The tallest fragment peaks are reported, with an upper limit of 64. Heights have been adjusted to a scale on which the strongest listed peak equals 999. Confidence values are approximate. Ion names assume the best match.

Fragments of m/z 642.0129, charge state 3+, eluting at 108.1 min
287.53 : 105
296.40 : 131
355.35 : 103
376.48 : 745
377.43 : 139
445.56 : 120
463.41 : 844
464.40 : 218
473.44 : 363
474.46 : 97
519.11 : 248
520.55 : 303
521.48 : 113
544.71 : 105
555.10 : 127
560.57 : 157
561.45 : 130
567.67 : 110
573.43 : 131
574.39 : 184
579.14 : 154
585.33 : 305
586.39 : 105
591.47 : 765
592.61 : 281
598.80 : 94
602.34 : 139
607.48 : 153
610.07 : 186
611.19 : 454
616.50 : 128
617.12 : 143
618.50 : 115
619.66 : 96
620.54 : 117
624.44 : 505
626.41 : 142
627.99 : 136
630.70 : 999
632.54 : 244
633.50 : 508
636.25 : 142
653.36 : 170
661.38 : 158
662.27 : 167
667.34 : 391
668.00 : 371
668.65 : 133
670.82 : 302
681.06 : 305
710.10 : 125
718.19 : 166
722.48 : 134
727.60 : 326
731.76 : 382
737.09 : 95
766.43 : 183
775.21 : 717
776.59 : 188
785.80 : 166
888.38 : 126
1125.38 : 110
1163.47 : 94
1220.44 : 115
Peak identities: y1 = 376.48 | y2 = 463.41 | y3 = 591.47 | y3^2 = 296.40 | y7^2 = 519.11 | y10^2 = 670.82 | y12^2 = 785.80 | b3 = 355.35 | b5 = 585.33 | b8 = 888.38 | b10 = 1163.47 | b11^2 = 611.19 | b12^2 = 667.34 | b13^2 = 731.76 | b14^2 = 775.21 | b13-H2O^2 = 722.48 | y3-H2O or b10-H2O^2 = 573.43 | y3-NH3 or y8-H2O^2 = 574.39 | precursor-H2O^3 = 636.25 | y1 13C = 377.43 | y2 13C = 464.40 | b5 13C = 586.39 | y3 13C = 592.61
Potential peptides:
1) LLQTESSEFQGLQSK(tmt) (99%)
Modifications: a TMT 6/10/11-plex tag on K15
Theoretical neutral mass: 1923.0152 Da
Mass error: +0.9 ppm
Intensity explained: 46%
Cleavages seen: 8 of 14
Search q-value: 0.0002
Precursor neutral mass: 1923.017 Da

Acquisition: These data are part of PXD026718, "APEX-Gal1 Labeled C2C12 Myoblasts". Biological source: Mus musculus. Experimental condition: strain: C2C12; material: myoblast cells; treatment: APEX-galectin-1 proximity labeling; extract: streptavidin enrichment of biotinylated proteins. Proteolysis: trypsin. Data were collected with CID fragmentation on Orbitrap Fusion. Fragment tolerance: 0.5 m/z.